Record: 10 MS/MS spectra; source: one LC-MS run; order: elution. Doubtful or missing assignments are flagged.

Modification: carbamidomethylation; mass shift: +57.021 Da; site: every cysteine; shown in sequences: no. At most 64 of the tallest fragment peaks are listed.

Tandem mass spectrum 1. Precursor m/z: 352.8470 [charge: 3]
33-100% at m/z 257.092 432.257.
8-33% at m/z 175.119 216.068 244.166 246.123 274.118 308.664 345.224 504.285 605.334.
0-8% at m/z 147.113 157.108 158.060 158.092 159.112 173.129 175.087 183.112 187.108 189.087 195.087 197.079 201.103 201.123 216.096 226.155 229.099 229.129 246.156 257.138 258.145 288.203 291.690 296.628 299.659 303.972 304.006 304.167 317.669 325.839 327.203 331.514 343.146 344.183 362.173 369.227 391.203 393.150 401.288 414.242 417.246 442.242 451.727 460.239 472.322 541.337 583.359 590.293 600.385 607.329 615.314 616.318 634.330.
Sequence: M(ox)DGHQALLR (0.90)
Modifications: oxidation on M1; Protein match: Plexin-B2 (PLXNB2, G3X755); Precursor neutral mass: 1055.519 Da
Annotation: [(157.108, "y(1)-18"), (158.092, "y(1)-17"), (175.119, "y(1)"), (288.203, "y(2)"), (331.514, "parent-64^3"), (369.227, "y(6)^2"), (393.150, "b(4)-64"), (401.288, "y(3)"), (472.322, "y(4)"), (583.359, "y(5)-17"), (600.385, "y(5)")]

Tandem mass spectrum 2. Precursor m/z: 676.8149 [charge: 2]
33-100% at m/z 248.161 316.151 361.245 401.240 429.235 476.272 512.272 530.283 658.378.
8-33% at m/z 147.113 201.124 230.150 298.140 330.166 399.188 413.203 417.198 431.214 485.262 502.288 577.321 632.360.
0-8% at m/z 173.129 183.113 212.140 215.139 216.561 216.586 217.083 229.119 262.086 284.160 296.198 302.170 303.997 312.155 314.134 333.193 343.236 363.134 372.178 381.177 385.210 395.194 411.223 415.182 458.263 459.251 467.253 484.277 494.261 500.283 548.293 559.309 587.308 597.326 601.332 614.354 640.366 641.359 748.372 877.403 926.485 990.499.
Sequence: M(ox)NTLEM(ox)TPEVR (0.65)
Precursor neutral mass: 1351.615 Da
Annotation: [(262.086, "b(2)"), (363.134, "b(3)"), (500.283, "y(4)"), (601.332, "y(5)"), (748.372, "y(6)"), (877.403, "y(7)"), (990.499, "y(8)")]

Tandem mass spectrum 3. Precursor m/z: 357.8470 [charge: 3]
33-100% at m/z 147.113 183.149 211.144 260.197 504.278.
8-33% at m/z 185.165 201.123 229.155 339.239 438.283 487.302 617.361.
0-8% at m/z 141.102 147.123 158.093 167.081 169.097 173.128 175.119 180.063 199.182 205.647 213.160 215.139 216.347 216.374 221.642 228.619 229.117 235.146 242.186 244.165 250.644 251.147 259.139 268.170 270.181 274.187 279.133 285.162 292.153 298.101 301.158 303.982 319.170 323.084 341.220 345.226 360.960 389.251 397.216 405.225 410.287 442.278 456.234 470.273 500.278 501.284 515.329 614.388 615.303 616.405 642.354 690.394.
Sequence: EMEILHSGR (0.90)
Modifications: none; Protein match: Complement component C6 (C6, Q29RU4); Precursor neutral mass: 1070.519 Da
Annotation: [(158.093, "y(1)-17"), (175.119, "y(1)"), (228.619, "y(4)^2"), (285.162, "y(5)^2"), (301.158, "y(3)-18"), (319.170, "y(3)"), (397.216, "y(7)-18^2"), (456.234, "y(4)")]

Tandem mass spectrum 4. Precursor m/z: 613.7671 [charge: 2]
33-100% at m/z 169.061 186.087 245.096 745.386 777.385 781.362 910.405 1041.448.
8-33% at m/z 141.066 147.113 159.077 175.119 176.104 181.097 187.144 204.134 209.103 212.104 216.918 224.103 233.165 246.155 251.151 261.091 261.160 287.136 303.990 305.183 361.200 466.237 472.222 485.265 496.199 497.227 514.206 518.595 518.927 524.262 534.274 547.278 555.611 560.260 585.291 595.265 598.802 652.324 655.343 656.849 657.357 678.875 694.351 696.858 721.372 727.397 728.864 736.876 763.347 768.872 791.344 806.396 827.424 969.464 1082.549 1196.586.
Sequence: GQMEEQYWR (0.99)
Modifications: none; Protein match: WD repeat and HMG-box DNA-binding protein 1 (WDHD1, E1B7F5); Precursor neutral mass: 1225.520 Da
Annotation: [(169.061, "b(2)-17"), (175.119, "y(1)"), (186.087, "b(2)"), (361.200, "y(2)"), (524.262, "y(3)"), (652.324, "y(4)"), (763.347, "y(5)-18"), (781.362, "y(5)"), (910.405, "y(6)"), (1041.448, "y(7)")]
Probable second peptide in the scan: TGQPM(ox)INLYTDRETGK, 3+, precursor 613.97. Ions: y(1) 147.113, b(2) 159.077, y(2) 204.134, b(3) 287.136, y(3) 305.183, y(7) 806.396, y(8) 969.464, y(9) 1082.549, y(10) 1196.586

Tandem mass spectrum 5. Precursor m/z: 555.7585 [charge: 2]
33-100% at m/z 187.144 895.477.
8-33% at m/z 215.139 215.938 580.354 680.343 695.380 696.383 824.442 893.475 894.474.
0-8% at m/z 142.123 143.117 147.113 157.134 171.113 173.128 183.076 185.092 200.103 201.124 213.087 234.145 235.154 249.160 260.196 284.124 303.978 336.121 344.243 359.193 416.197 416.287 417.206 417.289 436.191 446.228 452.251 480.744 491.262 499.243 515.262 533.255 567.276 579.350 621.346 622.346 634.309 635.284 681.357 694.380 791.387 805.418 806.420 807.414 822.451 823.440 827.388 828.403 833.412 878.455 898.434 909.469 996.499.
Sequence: DPAFFSSPDK (0.90)
Modifications: none; Protein match: Cholesterol side-chain cleavage enzyme, mitochondrial (CYP11A1, P00189); Precursor neutral mass: 1109.502 Da
Annotation: [(147.113, "y(1)"), (185.092, "a(2)"), (213.087, "b(2)"), (284.124, "b(3)"), (359.193, "y(3)"), (446.228, "y(4)"), (533.255, "y(5)"), (827.388, "y(7)"), (898.434, "y(8)")]
Probable second peptide in the scan: TIAQDYGVLK, 2+, precursor 554.31. Ions: b(2) 215.139, y(2) 260.196, y(4) 416.287, y(5) 579.350, y(6) 694.380, y(8) 893.475

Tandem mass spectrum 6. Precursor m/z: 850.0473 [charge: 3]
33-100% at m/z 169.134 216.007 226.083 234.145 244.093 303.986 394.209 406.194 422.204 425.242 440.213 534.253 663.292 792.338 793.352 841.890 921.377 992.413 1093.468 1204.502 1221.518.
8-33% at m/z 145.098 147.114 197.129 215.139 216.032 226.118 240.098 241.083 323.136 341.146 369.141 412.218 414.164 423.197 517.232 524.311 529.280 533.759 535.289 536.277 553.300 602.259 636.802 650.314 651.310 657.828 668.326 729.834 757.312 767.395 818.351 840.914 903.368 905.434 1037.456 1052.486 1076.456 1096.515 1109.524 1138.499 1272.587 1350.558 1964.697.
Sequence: ENPVLDVESNTEQTAEEEQGDSK (0.99)
Modifications: none; Protein match: TP53-binding protein 1 (TP53BP1, E1BDS6); Precursor neutral mass: 2547.120 Da
Annotation: [(147.114, "y(1)"), (169.134, "int(PV-28)"), (197.129, "int(PV)"), (226.083, "b(2)-18"), (234.145, "y(2)"), (244.093, "b(2)"), (323.136, "b(3)-18"), (341.146, "b(3)"), (406.194, "y(4)"), (412.218, "a(4)"), (422.204, "b(4)-18"), (425.242, "int(PVLD)"), (440.213, "b(4)"), (517.232, "y(5)-17"), (524.311, "int(PVLDV)"), (534.253, "y(5)"), (535.289, "b(5)-18"), (536.277, "b(5)-17"), (553.300, "b(5)"), (602.259, "y(11)-18^2"), (650.314, "b(6)-18"), (651.310, "b(6)-17"), (663.292, "y(6)"), (668.326, "b(6)"), (767.395, "b(7)"), (792.338, "y(7)"), (903.368, "y(8)-18"), (921.377, "y(8)"), (992.413, "y(9)"), (1076.456, "y(10)-17"), (1093.468, "y(10)"), (1204.502, "y(11)-17"), (1221.518, "y(11)"), (1350.558, "y(12)")]

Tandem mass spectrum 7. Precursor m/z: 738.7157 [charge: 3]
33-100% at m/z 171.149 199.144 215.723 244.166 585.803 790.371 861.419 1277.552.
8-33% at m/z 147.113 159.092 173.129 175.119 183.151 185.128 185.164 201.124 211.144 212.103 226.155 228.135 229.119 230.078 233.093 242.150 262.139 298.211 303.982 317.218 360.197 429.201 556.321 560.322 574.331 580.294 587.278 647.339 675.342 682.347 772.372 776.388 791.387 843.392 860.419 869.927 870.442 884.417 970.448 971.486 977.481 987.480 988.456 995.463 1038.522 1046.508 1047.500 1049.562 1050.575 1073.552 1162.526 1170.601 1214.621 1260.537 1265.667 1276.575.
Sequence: VLM(ox)LTLQNDPPSLETGVQDK (0.90)
Modifications: oxidation on M3; Protein match: Serine/threonine-protein kinase OSR1 (OXSR1, F1MYV9); Precursor neutral mass: 2213.125 Da
Annotation: [(147.113, "y(1)"), (185.164, "a(2)"), (262.139, "y(2)"), (360.197, "b(3)"), (556.321, "b(5)-18"), (574.331, "b(5)"), (585.803, "y(11)^2"), (647.339, "y(6)"), (776.388, "y(7)"), (1073.552, "y(10)"), (1170.601, "y(11)")]
Probable second peptide in the scan: VVDDWANDGWGLK, 2+, precursor 737.85. Ions: b(2) 199.144, y(3) 317.218, b(4) 429.201, y(5) 560.322, y(9) 1046.508

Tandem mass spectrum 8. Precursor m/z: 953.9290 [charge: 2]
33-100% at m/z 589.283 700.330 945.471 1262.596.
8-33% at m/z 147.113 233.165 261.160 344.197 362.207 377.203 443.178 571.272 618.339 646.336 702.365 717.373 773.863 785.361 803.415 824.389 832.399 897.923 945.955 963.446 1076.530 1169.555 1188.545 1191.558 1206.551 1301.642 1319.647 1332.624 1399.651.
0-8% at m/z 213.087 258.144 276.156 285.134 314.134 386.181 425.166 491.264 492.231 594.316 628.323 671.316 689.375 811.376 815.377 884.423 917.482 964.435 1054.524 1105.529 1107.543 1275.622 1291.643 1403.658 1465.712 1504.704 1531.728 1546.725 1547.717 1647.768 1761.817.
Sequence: GQGCTAYDVAVNSDFFR (0.90)
Modifications: only the fixed ones; Protein match: PIH1 domain-containing protein 1 (PIH1D1, Q0VCI6); Precursor neutral mass: 1905.843 Da
Annotation: [(671.316, "y(5)"), (785.361, "y(6)"), (884.423, "y(7)"), (1054.524, "y(9)"), (1169.555, "y(10)"), (1332.624, "y(11)"), (1403.658, "y(12)"), (1504.704, "y(13)")]
Probable second peptide in the scan: LFTFHADICTLPDTEK, 2+, precursor 954.46. Ions: y(1) 147.113, b(2) 261.160, y(2) 276.156, b(3) 362.207, y(3) 377.203, y(4) 492.231, y(5) 589.283, b(5) 646.336, y(6) 702.365, b(6) 717.373, y(7) 803.415, b(7) 832.399, y(8) 963.446, y(9) 1076.530, y(10) 1191.558, y(11) 1262.596, b(11) 1319.647, y(12) 1399.651, b(13) 1531.728, y(13) 1546.725, y(14) 1647.768, b(15) 1761.817

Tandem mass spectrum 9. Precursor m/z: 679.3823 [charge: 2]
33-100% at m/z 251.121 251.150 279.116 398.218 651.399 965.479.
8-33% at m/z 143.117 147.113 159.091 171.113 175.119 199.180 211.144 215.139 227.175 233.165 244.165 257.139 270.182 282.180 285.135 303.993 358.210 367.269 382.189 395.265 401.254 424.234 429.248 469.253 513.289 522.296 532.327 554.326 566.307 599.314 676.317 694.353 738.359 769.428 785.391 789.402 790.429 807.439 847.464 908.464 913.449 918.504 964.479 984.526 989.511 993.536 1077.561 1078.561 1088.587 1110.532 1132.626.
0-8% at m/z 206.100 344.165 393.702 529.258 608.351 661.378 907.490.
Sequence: GIVVSILDDGIEK (0.90)
Modifications: none; Protein match: Furin (FURIN, Q28193); Precursor neutral mass: 1356.750 Da
Annotation: [(143.117, "a(2)"), (147.113, "y(1)"), (171.113, "b(2)"), (270.182, "b(3)"), (676.317, "y(6)"), (789.402, "y(7)"), (989.511, "y(9)"), (1088.587, "y(10)")]
Probable second peptide in the scan: IMHFPTWVDLKGEDSVPDTVHHVVVPVNPK, 5+, precursor 679.36. Ions: y(2) 244.165, y(3) 358.210, b(3) 382.189, b(4) 529.258, y(5) 554.326

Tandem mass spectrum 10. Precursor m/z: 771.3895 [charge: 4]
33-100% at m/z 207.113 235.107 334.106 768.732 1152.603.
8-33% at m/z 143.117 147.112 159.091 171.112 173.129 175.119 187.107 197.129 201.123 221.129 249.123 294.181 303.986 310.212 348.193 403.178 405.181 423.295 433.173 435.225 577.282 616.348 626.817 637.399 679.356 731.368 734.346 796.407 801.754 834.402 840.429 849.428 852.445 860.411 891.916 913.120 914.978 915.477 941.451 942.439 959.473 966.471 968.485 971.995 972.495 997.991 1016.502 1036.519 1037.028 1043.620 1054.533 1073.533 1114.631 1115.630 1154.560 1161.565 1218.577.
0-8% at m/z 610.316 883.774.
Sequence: SFISMDVPVLIVNGKDDVHGVEDELAQR (0.90)
Modifications: none; Protein match: Adducin 3 (ADD3, A0A3Q1NDE1); Precursor neutral mass: 3081.529 Da
Annotation: [(175.119, "y(1)"), (207.113, "a(2)"), (235.107, "b(2)"), (310.212, "int(PVL)"), (334.106, "int(SMD)"), (348.193, "b(3)"), (423.295, "int(PVLI)"), (433.173, "int(SMDV)"), (435.225, "b(4)"), (577.282, "y(10)^2"), (626.817, "y(11)^2"), (731.368, "y(6)"), (834.402, "y(15)^2"), (860.411, "y(7)"), (959.473, "y(8)"), (1016.502, "y(9)")]

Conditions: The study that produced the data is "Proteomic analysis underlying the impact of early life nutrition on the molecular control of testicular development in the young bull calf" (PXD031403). Biological source: Bos taurus. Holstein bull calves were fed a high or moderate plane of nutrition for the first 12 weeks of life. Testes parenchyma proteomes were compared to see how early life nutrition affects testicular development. Sample details: material: testes parenchyma. Protein digestion was performed with trypsin. Spectra were acquired by HCD fragmentation; the instrument was Q Exactive.